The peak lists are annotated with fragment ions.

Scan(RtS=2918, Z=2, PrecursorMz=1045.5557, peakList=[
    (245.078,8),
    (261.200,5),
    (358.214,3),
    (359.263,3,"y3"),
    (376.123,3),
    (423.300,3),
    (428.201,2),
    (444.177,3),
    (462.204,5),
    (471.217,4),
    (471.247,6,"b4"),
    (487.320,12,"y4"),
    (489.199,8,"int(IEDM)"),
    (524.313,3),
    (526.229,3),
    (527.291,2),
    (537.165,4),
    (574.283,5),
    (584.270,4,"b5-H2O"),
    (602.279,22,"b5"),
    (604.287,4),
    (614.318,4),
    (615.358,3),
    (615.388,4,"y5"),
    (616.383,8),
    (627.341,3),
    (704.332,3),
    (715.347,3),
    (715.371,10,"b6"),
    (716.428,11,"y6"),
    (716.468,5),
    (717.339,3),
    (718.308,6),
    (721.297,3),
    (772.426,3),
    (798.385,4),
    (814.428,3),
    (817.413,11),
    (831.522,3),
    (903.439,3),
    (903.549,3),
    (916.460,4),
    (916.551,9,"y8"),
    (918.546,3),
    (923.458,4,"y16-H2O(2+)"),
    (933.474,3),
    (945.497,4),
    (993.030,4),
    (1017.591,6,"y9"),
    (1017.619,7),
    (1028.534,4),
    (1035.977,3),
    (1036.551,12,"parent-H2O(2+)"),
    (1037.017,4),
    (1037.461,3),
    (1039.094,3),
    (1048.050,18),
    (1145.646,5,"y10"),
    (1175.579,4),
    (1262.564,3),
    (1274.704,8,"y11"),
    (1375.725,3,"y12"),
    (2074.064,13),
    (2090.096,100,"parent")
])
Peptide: LIEDMLTEQTSITQQVLK
Probability correct: 0.99
Molecular formula: C90H156N22O32S; Share of listed intensity explained: 53%; Backbone bonds with an ion: 11 of 17; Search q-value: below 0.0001; Protein: NAD-specific glutamate dehydrogenase GdhZ (gdhZ, A0A0H3C571)

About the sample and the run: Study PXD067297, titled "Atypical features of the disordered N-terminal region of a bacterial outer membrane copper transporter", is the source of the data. The sample is from Caulobacter vibrioides NA1000. Sample details: strain: NA1000; medium: PYE. Enzyme: trypsin. What were the spectra measured on? timsTOF Pro.